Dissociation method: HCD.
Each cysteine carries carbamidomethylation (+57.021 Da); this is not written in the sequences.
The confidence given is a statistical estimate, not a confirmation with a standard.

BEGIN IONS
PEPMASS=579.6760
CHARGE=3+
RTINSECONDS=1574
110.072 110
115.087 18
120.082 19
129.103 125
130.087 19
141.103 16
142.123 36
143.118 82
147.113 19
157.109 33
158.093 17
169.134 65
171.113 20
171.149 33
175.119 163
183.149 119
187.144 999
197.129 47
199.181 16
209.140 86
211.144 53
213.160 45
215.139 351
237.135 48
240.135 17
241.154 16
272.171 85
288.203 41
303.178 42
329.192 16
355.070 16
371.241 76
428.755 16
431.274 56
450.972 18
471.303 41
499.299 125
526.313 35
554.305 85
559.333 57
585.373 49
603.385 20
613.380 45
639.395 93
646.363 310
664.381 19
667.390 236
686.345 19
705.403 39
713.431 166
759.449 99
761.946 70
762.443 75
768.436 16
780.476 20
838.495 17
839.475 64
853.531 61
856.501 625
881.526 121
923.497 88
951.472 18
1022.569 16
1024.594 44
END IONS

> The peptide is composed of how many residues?
Number of residues: 15.

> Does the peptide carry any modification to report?
No, there is none to report.

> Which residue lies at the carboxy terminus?
R (arginine).

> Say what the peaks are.
ion	m/z
y1 +R	175.119
y2 +Q	303.178
y3 +K	431.274
y4 +Q	559.333
y5 +S	646.363
y6 +L	759.449
y7 +P	856.501
y7++	428.755
y9 +PA	1024.594
y12++ +TRQ	705.403
y13++ +L	761.946
b2 +TL	215.139
b5 +LTR	585.373
b6 +Q	713.431
b8 +PA	881.526
y1-H2O	157.109
y1-NH3	158.093
y7-H2O	838.495
y7-NH3	839.475
b2-H2O	197.129
a2	187.144
a8	853.531
internal PL-CO	183.149
internal PL	211.144
internal LTR	371.241
internal LTRQ	499.299
y13++ isotope	762.443

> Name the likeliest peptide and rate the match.
TLLTRQPAPLSQKQR (confident)